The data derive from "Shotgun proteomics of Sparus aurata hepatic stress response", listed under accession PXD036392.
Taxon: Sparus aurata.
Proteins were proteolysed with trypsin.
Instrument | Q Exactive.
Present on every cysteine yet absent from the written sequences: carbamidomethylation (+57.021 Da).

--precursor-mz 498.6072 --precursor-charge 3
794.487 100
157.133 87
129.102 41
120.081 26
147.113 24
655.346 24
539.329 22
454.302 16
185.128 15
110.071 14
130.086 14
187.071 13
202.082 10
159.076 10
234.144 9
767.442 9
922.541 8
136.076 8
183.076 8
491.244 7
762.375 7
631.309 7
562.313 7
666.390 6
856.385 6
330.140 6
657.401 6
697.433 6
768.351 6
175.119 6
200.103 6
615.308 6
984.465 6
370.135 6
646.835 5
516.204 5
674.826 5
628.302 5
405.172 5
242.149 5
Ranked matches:
1) ALGESNQPSRPPLK | 0.99
Theoretical neutral mass: 1492.7998 Da
Mass error: -0.0 ppm
Explained intensity: 67%
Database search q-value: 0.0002
Taxon: Sparus aurata
Observed mass: 1492.800 Da
Fragment annotation:
794.487 y7
157.133 a2
129.102 y1-H2O
147.113 y1
655.346 y12 2+
454.302 y4
185.128 b2
130.086 y1-NH3
187.071 GE internal
202.082 SN internal
159.076 GE-CO internal
922.541 y8
562.313 y10 2+
330.140 SNQ internal
697.433 y6
646.835 y12-NH3 2+
242.149 b3